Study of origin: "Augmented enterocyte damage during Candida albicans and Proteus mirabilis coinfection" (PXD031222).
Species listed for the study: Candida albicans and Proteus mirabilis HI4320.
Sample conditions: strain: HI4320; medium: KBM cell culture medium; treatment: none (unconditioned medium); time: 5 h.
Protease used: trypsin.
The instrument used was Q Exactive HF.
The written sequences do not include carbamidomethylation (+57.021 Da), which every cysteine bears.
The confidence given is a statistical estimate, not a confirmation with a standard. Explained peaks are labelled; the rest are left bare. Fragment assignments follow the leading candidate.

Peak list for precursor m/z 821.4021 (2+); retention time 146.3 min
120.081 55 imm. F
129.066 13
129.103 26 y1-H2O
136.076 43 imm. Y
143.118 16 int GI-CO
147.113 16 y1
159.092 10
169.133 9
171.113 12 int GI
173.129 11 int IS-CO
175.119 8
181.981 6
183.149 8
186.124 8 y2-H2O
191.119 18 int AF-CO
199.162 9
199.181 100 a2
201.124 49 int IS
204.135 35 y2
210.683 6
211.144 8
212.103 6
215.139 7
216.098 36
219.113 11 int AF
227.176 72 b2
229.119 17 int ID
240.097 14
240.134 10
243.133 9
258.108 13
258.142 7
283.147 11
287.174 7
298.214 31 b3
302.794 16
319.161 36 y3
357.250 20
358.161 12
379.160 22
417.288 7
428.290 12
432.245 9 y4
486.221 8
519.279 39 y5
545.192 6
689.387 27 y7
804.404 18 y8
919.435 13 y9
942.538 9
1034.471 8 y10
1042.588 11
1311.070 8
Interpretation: LIAFYDDN(+0.98)GISIDGK, 0.99
Formula: C74H112N16O26
Calculated monoisotopic mass: 1640.7934 Da
Matched intensity: 67%
Bonds covered: 11 of 14
Protein match: Transketolase (tktA, B4EUH6)
Species: Proteus mirabilis
Neutral mass: 1640.790 Da